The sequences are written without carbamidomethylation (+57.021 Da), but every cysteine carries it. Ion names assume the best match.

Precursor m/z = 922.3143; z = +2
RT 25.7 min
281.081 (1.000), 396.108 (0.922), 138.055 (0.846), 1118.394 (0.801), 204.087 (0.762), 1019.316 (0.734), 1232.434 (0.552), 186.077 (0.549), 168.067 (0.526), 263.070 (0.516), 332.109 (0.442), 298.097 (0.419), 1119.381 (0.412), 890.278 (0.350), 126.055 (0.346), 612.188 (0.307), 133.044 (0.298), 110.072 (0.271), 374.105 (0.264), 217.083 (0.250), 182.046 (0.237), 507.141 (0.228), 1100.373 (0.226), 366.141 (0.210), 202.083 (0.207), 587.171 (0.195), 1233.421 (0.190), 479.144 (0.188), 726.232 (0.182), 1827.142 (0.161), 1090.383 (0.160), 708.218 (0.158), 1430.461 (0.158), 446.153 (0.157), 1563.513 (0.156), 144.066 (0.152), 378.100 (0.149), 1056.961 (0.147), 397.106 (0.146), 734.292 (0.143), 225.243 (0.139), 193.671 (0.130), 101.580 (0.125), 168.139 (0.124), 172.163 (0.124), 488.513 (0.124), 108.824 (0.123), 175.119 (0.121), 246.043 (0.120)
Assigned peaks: 281.081 y2 +M(ox)D, 396.108 y3 +D, 612.188 y5 +SE, 726.232 y6 +N, 298.097 b2 +HC, 587.171 b4 +EC, 890.278 b7 +STD, 1019.316 b8 +E, 1118.394 b9 +V, 1232.434 b10 +N, 217.083 y2-CH4SO, 263.070 y2-H2O, 332.109 y3-CH4SO, 378.100 y3-H2O, 507.141 y4-H2O, 708.218 y6-H2O, 1100.373 b9-H2O, 202.083 int NS, 446.153 int NSED, 479.144 int SEDM(ox), 110.072 Imm-H, 133.044 Imm-C(cam)
Shortlist:
* HCECSTDEVNSEDM(ox)D	very strong, 99%
Molecular formula: C67H102N20O35S3
Mass error: +8.8 ppm
Matched intensity: 56%
Backbone bonds with an ion: 8 of 14
Protein: Integrin beta-1 (ITGB1, P05556)
Position in protein: 499-513
Taxon: Homo sapiens
Observed mass: 1842.614 Da
Termini: one end was not made by the enzyme
Residues the ladder does not order: H1-C2, E3-C4, S5-D7, S11-E12, M14-D15

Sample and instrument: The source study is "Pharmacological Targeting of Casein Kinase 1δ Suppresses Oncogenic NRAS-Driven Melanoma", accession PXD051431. The sample originates from Homo sapiens. Sample details: strain: SK-MEL-103; material: cells; treatment: bait: FLAG-S-NRAS Q61R; extract: tandem affinity purification (anti-FLAG then S-protein). The protease here was trypsin. Fragmentation was carried out by HCD, with Q Exactive as the instrument.